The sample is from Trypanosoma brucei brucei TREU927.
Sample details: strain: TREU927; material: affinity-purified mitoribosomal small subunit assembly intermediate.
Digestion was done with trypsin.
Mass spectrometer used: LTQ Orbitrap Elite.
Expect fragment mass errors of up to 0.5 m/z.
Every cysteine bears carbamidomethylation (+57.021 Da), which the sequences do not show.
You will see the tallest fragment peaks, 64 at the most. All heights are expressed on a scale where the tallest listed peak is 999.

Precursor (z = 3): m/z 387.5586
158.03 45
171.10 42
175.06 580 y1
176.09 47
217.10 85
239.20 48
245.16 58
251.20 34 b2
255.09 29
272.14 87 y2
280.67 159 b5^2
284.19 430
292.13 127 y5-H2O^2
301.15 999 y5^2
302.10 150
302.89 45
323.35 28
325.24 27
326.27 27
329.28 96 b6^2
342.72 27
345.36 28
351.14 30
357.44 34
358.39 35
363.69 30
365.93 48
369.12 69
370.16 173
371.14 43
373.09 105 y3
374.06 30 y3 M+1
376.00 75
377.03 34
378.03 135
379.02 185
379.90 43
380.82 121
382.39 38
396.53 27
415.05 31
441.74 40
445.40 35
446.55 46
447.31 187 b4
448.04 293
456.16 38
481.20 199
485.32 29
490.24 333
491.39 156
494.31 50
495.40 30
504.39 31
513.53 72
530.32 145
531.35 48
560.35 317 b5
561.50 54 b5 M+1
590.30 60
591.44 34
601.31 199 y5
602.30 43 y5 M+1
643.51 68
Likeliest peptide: HLPVLPMTPR [almost certain]
PTMs: none; Monoisotopic mass: 1159.6536 Da; Backbone bonds with an ion: 7 of 9; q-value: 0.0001; From protein: Uncharacterized protein (Tb11.01.0500, Q384L5); Residues whose order the peaks leave open: H1-L2, P3-V4